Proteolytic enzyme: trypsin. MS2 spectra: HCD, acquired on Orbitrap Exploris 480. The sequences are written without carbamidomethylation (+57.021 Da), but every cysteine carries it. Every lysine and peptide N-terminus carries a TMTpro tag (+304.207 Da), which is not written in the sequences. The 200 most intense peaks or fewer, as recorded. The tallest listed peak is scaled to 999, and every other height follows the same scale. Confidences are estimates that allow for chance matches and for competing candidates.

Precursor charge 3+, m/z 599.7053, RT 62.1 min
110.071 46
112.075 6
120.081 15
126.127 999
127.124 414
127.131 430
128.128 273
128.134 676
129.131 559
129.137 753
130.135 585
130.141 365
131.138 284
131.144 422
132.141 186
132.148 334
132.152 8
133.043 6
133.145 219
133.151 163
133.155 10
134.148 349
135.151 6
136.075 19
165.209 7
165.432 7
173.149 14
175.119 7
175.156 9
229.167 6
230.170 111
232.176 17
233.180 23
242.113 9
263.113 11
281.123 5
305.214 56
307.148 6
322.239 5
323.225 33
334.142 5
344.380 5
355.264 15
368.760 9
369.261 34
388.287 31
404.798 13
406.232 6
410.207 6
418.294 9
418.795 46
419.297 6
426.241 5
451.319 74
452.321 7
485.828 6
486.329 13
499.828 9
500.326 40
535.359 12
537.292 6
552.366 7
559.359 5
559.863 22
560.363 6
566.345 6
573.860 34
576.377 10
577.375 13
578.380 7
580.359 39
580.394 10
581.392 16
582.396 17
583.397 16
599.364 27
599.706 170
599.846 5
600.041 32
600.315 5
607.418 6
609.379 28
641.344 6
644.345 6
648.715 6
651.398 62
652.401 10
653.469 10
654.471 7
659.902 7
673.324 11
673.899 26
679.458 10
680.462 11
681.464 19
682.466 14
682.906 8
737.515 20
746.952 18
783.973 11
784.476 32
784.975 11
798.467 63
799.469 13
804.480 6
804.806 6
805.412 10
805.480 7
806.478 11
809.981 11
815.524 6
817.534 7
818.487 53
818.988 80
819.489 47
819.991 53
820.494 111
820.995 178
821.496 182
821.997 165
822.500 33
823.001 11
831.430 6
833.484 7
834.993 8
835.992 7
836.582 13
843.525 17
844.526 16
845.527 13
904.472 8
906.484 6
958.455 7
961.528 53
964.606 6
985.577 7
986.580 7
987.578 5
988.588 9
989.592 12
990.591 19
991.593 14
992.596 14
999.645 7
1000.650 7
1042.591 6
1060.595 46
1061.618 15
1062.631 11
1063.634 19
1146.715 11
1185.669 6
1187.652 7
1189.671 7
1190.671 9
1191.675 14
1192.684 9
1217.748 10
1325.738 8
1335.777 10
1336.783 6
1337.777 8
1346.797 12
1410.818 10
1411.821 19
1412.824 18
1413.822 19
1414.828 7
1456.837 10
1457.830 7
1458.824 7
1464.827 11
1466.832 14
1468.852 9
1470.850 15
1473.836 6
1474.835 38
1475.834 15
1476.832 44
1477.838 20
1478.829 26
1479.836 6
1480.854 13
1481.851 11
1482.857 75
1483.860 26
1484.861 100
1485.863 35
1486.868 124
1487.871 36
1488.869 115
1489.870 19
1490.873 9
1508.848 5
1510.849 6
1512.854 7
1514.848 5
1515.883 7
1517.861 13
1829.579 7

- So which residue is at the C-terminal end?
  Lysine [K].

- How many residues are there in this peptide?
  7 residues.

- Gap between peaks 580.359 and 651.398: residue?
  Gap: 71.039 | Match: alanine (A) | Residue mass: 71.037

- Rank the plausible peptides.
  KVYFAEK (confident, 99%)

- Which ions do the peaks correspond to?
  120.081 immonium F, 126.127 reporter ion, 127.124 reporter ion, 127.131 reporter ion, 128.128 reporter ion, 128.134 reporter ion, 129.131 reporter ion, 129.137 reporter ion, 130.135 reporter ion, 130.141 reporter ion, 131.138 reporter ion, 131.144 reporter ion, 132.141 reporter ion, 132.148 reporter ion, 132.152 reporter ion, 133.145 reporter ion, 133.151 reporter ion, 133.155 reporter ion, 134.148 reporter ion, 135.151 reporter ion, 136.075 immonium Y, 305.214 whole tag, 369.261 b(1) 2+, 410.207 VYF internal, 418.795 b(2) 2+, 419.297 b(2) 2+ iso1, 451.319 y(1), 452.321 y(1) iso1, 500.326 b(3) 2+, 573.860 b(4) 2+, 580.359 y(2), 599.706 p 3+, 600.041 p 3+ iso1, 609.379 b(5) 2+, 651.398 y(3), 652.401 y(3) iso1, 673.899 b(6) 2+, 737.515 b(1), 798.467 y(4), 799.469 y(4) iso1, 836.582 b(2), 961.528 y(5), 999.645 b(3), 1000.650 b(3) iso1, 1042.591 y(6)-H2O, 1060.595 y(6), 1146.715 b(4), 1217.748 b(5), 1346.797 b(6)

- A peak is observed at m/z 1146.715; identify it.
  mz=1146.715; ion=b(4); description=the first 4 residues (KVYF), charge 1+